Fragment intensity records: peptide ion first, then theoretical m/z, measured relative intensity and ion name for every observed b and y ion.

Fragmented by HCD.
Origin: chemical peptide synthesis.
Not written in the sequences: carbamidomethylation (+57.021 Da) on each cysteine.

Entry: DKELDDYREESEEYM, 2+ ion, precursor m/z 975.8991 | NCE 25
150.058  5 <y(1)>
244.129  13 <b(2)>
313.122  22 <y(2)>
373.172  16 <b(3)>
486.256  8 <b(4)>
601.283  17 <b(5)>
716.310  12 <b(6)>
755.321  20 <b(12)++>
819.842  100 <b(13)++>
901.374  78 <b(14)++>
918.386  14 <y(14)++>
1072.425  5 <y(8)>
1235.489  17 <y(9)>
1293.559  10 <b(10)>
1350.515  11 <y(10)>
1380.591  4 <b(11)>
1465.542  10 <y(11)>
1509.634  8 <b(12)>
1578.626  12 <y(12)>
1638.677  12 <b(13)>
1707.669  6 <y(13)>

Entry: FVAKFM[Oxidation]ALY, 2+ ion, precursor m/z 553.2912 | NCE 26
182.081  66 <y(1)>
247.144  37 <b(2)>
295.165  15 <y(2)>
318.181  3 <b(3)>
366.202  1 <y(3)>
370.694  6 <b(6)++>
406.212  45 <b(7)++>
446.276  2 <b(4)>
462.754  11 <b(8)++>
479.757  1 <y(8)++>
513.238  1 <y(4)>
593.345  2 <b(5)>
660.306  2 <y(5)>
740.380  7 <b(6)>
788.401  5 <y(6)>
811.417  100 <b(7)>
859.438  68 <y(7)>
924.501  51 <b(8)>
958.507  5 <y(8)>

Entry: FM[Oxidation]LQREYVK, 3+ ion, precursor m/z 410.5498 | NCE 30
147.113  70 <y(1)>
246.181  16 <y(2)>
295.111  16 <b(2)>
346.681  4 <b(5)++>
347.698  5 <y(5)++>
408.195  2 <b(3)>
409.245  6 <y(3)>
411.202  13 <b(6)++>
411.727  19 <y(6)++>
468.269  100 <y(7)++>
538.287  5 <y(4)>
541.787  49 <y(8)++>
692.355  2 <b(5)>
694.388  6 <y(5)>
821.397  7 <b(6)>
822.447  9 <y(6)>
935.531  2 <y(7)>
984.461  7 <b(7)>

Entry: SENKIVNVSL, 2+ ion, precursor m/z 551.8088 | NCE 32
132.102  42 <y(1)>
217.082  28 <b(2)>
219.134  100 <y(2)>
318.202  4 <y(3)>
331.125  7 <b(3)>
336.190  2 <b(6)++>
393.211  17 <b(7)++>
432.245  2 <y(4)>
442.745  5 <b(8)++>
459.220  18 <b(4)>
486.261  6 <b(9)++>
572.304  34 <b(5)>
671.372  37 <b(6)>
785.415  64 <b(7)>
884.484  24 <b(8)>
886.536  7 <y(8)>
971.516  5 <b(9)>

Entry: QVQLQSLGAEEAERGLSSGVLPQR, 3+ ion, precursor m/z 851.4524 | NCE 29
175.119  8 <y(1)>
228.134  22 <b(2)>
356.193  23 <b(3)>
400.230  8 <y(3)>
469.277  8 <b(4)>
513.314  3 <y(4)>
585.341  7 <y(11)++>
597.336  2 <b(5)>
612.383  1 <y(5)>
649.862  2 <y(12)++>
669.404  3 <y(6)>
685.381  11 <y(13)++>
749.902  14 <y(14)++>
756.436  5 <y(7)>
770.392  8 <b(14)++>
814.424  13 <y(15)++>
843.468  7 <y(8)>
849.942  15 <y(16)++>
878.453  90 <y(17)++>
934.995  35 <y(18)++>
978.511  100 <y(19)++>
1013.574  5 <y(10)>
1042.540  71 <y(20)++>
1099.082  56 <y(21)++>
1163.111  57 <y(22)++>
1212.646  3 <y(23)++>

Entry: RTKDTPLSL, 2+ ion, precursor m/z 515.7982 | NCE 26
132.102  7 <y(1)>
219.134  48 <y(2)>
258.156  1 <b(2)>
332.218  1 <y(3)>
350.193  11 <b(6)++>
386.251  3 <b(3)>
406.735  100 <b(7)++>
429.271  18 <y(4)>
450.251  75 <b(8)++>
501.278  28 <b(4)>
530.318  19 <y(5)>
602.326  31 <b(5)>
699.378  3 <b(6)>
812.462  53 <b(7)>
874.488  1 <y(8)>
899.495  6 <b(8)>

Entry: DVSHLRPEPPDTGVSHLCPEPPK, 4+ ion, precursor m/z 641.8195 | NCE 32
147.113  11 <y(1)>
215.103  14 <b(2)>
244.166  37 <y(2)>
341.218  100 <y(3)>
354.693  6 <b(6)++>
467.741  19 <b(8)++>
489.247  13 <y(8)++>
516.267  13 <b(9)++>
532.763  11 <y(9)++>
544.268  10 <y(15)+++>
552.278  7 <b(5)>
567.314  18 <y(5)>
575.617  10 <b(16)+++>
613.311  11 <b(17)+++>
622.307  14 <b(11)++>
661.332  19 <y(12)++>
666.655  35 <b(18)+++>
671.667  10 <y(18)+++>
701.341  18 <b(13)++>
708.379  9 <b(6)>
709.362  16 <y(19)+++>
742.020  20 <b(20)+++>
750.876  10 <b(14)++>
755.048  11 <y(20)+++>
767.372  9 <y(14)++>
784.058  39 <y(21)+++>
794.392  10 <b(15)++>
815.898  19 <y(15)++>
840.428  18 <y(7)>
934.474  19 <b(8)>
977.487  6 <y(8)>
999.479  9 <b(18)++>
1064.519  10 <y(9)>
1112.526  5 <b(20)++>

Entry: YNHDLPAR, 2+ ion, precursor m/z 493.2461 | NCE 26
175.119  6 <y(1)>
246.156  1 <y(2)>
278.114  8 <b(2)>
343.209  17 <y(3)>
354.693  100 <y(6)++>
411.714  29 <y(7)++>
415.172  13 <b(3)>
456.293  26 <y(4)>
530.199  10 <b(4)>
571.320  40 <y(5)>
643.283  6 <b(5)>
708.379  29 <y(6)>
811.373  2 <b(7)>
822.422  3 <y(7)>

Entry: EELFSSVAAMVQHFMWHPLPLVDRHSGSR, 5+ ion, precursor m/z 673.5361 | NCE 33
175.119  9 <y(1)>
259.092  47 <b(2)>
350.186  15 <y(6)++>
372.177  11 <b(3)>
375.204  7 <y(10)+++>
445.249  4 <y(12)+++>
490.936  9 <y(13)+++>
543.263  4 <y(5)>
562.302  34 <y(10)++>
596.642  2 <y(15)+++>
618.844  6 <y(11)++>
645.665  6 <y(16)+++>
667.370  100 <y(12)++>
691.351  29 <y(17)+++>
699.365  4 <y(6)>
715.343  2 <b(13)++>
734.038  9 <y(18)+++>
735.900  17 <y(13)++>
767.060  19 <y(19)+++>
810.741  26 <y(20)+++>
828.940  11 <y(14)++>
834.420  33 <y(21)+++>
858.099  46 <y(22)+++>
894.460  15 <y(15)++>
949.143  7 <y(25)+++>
967.994  16 <y(16)++>
1036.523  11 <y(17)++>
1100.553  4 <y(18)++>
1123.597  3 <y(10)>
1215.607  3 <y(20)++>

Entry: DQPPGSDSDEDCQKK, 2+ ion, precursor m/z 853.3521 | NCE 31
147.113  1 <y(1)>
244.093  9 <b(2)>
275.208  1 <y(2)>
341.146  1 <b(3)>
563.297  2 <y(4)>
683.283  5 <y(12)++>
731.809  100 <y(13)++>
807.367  2 <y(6)>
1009.425  2 <y(8)>
1268.506  2 <y(11)>
1365.559  7 <y(12)>
1462.611  5 <y(13)>

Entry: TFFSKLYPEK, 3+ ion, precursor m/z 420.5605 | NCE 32
147.113  27 <y(1)>
187.108  3 <y(3)++>
249.123  15 <b(2)>
268.639  1 <y(4)++>
276.155  11 <y(2)>
325.181  1 <y(5)++>
373.208  100 <y(3)>
389.229  10 <y(6)++>
396.192  1 <b(3)>
432.745  18 <y(7)++>
483.224  1 <b(4)>
506.279  28 <y(8)++>
536.271  34 <y(4)>
579.813  4 <y(9)++>
649.356  25 <y(5)>
724.403  2 <b(6)>
777.451  13 <y(6)>
864.483  23 <y(7)>
887.466  1 <b(7)>
1011.551  2 <y(8)>

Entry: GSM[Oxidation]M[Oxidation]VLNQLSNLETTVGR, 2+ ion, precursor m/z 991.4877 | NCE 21
175.119  9 <y(1)>
232.140  100 <y(2)>
292.096  5 <b(3)>
331.209  28 <y(3)>
432.257  35 <y(4)>
439.132  10 <b(4)>
533.304  47 <y(5)>
538.200  35 <b(5)>
651.284  36 <b(6)>
662.347  43 <y(6)>
765.327  14 <b(7)>
775.431  20 <y(7)>
845.943  5 <y(15)++>
889.474  27 <y(8)>
893.386  21 <b(8)>
919.461  11 <y(16)++>
976.506  79 <y(9)>
1006.470  29 <b(9)>
1089.590  41 <y(10)>
1093.502  8 <b(10)>
1207.545  6 <b(11)>
1217.648  28 <y(11)>
1320.629  14 <b(12)>
1331.691  46 <y(12)>
1444.775  36 <y(13)>
1449.671  12 <b(13)>
1543.844  6 <y(14)>
1550.719  8 <b(14)>
1651.767  4 <b(15)>
1750.835  12 <b(16)>
1807.856  2 <b(17)>